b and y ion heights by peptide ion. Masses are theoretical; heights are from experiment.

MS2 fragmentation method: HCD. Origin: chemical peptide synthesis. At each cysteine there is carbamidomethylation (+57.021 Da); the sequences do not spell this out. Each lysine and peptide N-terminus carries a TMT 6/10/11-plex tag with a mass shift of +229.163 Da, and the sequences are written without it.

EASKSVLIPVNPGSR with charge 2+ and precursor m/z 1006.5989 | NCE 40
175.119   33 "y1", 262.151   4 "y2", 319.172   2 "y3"
359.213   41 "b1", 416.225   64 "y4", 430.250   17 "b2"
517.282   11 "b3", 530.268   14 "y5", 587.366   74 "b7^2"
629.337   3 "y6", 643.908   53 "b8^2", 692.434   4 "b9^2"
726.389   100 "y7", 741.968   3 "b10^2", 748.462   4 "y12^2"
791.978   9 "y13^2", 798.990   5 "b11^2", 827.496   19 "y14^2"
839.473   23 "y8", 874.540   25 "b4", 919.543   2 "b14^2"
952.557   27 "y9", 961.572   46 "b5", 1051.626   18 "y10"
1060.640   57 "b6", 1138.658   30 "y11", 1173.724   86 "b7"
1286.808   48 "b8", 1482.930   3 "b10", 1495.916   6 "y12"
1582.948   6 "y13", 1596.973   3 "b11", 1653.985   11 "y14"
1838.079   7 "b14"

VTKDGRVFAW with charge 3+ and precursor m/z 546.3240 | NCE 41
205.097   36 "y1", 276.134   19 "y2", 329.239   26 "b1"
394.276   16 "b3^2", 430.286   10 "b2", 451.789   77 "b4^2"
480.300   26 "b5^2", 558.351   6 "b6^2", 604.343   6 "y8^2"
654.867   23 "y9^2", 678.372   4 "y5", 735.394   100 "y6"
850.421   10 "y7", 1308.726   9 "y9"

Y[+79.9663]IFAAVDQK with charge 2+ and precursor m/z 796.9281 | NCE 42
376.276   37 "y1", 473.200   100 "b1", 504.334   70 "y2"
586.284   36 "b2", 619.361   24 "y3", 718.430   11 "y4"
733.352   38 "b3", 789.467   14 "y5", 804.389   38 "b4"
860.504   11 "y6", 875.427   25 "b5", 974.495   8 "b6"
1007.572   9 "y7", 1089.522   14 "b7", 1120.656   4 "y8"
1217.581   2 "b8"

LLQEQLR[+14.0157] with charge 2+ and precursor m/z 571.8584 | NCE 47
189.135   100 "y1", 302.219   9 "y2", 343.254   64 "b1"
430.277   12 "y3", 456.338   47 "b2", 559.320   4 "y4"
584.397   27 "b3", 687.378   3 "y5", 713.440   18 "b4"
800.462   5 "y6", 841.498   5 "b5"

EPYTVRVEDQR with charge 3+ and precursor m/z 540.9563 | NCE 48
175.119   27 "y1", 303.178   100 "y2", 359.213   46 "b1"
418.204   3 "y3", 456.266   15 "b2", 488.277   5 "b6^2"
537.811   1 "b7^2", 547.247   4 "y4", 583.302   1 "y9^2"
602.332   4 "b8^2", 619.329   13 "b3", 631.828   3 "y10^2"
646.315   5 "y5", 659.846   6 "b9^2", 720.377   9 "b4"
819.445   2 "b5"

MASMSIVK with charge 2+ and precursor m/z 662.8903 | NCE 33
361.211   88 "b1", 376.276   100 "y1", 432.248   59 "b2"
475.344   58 "y2", 519.280   41 "b3", 588.428   24 "y3"
650.320   40 "b4", 675.460   52 "y4", 737.352   45 "b5"
806.501   23 "y5", 850.436   38 "b6", 893.533   38 "y6"
949.505   37 "b7", 964.570   46 "y7"